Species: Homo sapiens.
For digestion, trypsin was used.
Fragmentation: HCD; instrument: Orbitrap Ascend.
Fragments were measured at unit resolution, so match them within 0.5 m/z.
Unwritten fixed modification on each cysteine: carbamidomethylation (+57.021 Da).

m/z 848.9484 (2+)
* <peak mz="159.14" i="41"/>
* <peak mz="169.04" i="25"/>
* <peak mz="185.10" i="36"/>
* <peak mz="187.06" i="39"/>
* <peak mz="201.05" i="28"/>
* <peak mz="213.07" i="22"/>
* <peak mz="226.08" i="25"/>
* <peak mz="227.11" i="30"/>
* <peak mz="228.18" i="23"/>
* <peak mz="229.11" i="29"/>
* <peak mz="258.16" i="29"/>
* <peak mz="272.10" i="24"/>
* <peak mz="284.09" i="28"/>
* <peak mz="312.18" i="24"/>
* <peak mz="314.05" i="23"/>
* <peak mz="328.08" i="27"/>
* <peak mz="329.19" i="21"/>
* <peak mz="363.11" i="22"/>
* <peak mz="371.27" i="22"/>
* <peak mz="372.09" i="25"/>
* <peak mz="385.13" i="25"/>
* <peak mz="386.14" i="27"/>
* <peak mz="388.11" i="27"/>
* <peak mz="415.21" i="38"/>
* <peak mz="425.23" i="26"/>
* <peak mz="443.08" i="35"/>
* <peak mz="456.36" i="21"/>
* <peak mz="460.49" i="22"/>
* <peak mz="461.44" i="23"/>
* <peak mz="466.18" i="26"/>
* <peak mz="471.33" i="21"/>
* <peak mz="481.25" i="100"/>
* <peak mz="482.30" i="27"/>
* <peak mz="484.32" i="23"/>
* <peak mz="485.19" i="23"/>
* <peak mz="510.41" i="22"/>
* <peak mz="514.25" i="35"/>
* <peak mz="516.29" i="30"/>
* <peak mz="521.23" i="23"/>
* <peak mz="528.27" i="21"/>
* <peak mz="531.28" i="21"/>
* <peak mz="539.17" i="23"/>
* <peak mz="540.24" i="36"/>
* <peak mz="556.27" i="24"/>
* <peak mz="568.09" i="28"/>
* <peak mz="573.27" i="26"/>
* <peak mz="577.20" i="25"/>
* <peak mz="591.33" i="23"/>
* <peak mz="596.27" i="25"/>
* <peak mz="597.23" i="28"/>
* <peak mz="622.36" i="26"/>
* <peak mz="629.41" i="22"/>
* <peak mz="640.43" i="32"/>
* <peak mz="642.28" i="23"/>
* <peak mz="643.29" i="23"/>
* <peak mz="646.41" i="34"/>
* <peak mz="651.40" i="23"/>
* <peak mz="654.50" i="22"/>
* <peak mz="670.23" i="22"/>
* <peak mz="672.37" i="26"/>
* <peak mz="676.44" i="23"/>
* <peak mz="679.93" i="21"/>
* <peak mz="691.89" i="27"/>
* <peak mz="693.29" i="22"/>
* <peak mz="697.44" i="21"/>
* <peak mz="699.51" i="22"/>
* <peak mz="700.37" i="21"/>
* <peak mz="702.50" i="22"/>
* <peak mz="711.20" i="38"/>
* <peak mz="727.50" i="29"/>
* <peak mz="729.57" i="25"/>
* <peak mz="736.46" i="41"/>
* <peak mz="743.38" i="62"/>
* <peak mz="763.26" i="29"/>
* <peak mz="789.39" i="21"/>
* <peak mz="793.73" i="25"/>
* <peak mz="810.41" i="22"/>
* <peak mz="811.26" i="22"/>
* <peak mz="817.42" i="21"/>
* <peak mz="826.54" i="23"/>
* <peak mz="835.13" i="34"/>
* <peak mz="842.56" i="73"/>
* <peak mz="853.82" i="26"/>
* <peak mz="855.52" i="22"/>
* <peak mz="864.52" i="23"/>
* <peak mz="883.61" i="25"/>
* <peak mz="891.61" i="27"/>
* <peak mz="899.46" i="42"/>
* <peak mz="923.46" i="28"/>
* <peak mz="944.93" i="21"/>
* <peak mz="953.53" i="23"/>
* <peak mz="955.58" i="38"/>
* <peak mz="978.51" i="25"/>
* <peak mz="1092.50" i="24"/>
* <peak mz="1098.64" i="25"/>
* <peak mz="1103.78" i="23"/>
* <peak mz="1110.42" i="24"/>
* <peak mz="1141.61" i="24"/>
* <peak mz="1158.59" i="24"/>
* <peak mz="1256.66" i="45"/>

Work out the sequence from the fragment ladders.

The 2+ precursor at m/z 848.9484 corresponds to a neutral mass of 1695.882 Da.

Starting from water plus a proton (19.018), the y series reads from the C-terminus:
y(n) 185.10: +166.08 = a stretch that the mass alone does not identify
y(n) 481.25: +296.15 = a stretch that the mass alone does not identify
y(n) 596.27: +115.02 = D
y(n) 743.38: +147.11 = F
y(n) 842.56: +99.18 = V
y(n) 955.58: +113.02 = L/I
y(n) 1141.61: +186.03 = W
y(n) 1256.66: +115.05 = D
From the last y ion to the whole peptide (MH+): 440.23 = a stretch that the mass alone does not identify

b fragments, read from the N-terminus, starting with one proton (1.007):
b2 229.11: +228.10 = possibly D + L/I, or E + V, or M + P, or N + N (order not shown)
b3 328.08: +98.97 = V
b5 556.27: +228.19 = possibly D + L/I, or E + V, or M + P, or N + N (order not shown)
b7 855.52: +299.25 = possibly L/I + W (order not shown)

Given the precursor mass, the b ion at 328.08 and the y ion at 1256.66 break bonds that are 113.16 apart: L/I

Partial sequence: {228.10}VLDWLVFD{296.15}{166.08}. Read L as L or I.

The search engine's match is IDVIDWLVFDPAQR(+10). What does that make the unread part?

Gap 228.10 -> ID (228.111)
Gap 296.15 -> PAQ (296.148)
Gap 166.08 -> R(+10) (166.109)
Its calculated mass is 1695.886 Da, and the precursor gives 1695.882.

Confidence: 99%
Peak assignments:
159.14  imm(W)
185.10  y1
201.05  a2
229.11  b2
328.08  b3
481.25  y4
482.30  y4+i
528.27  a5
556.27  b5
596.27  y5
743.38  y6
842.56  y7
855.52  b7
955.58  y8
1141.61  y9
1256.66  y10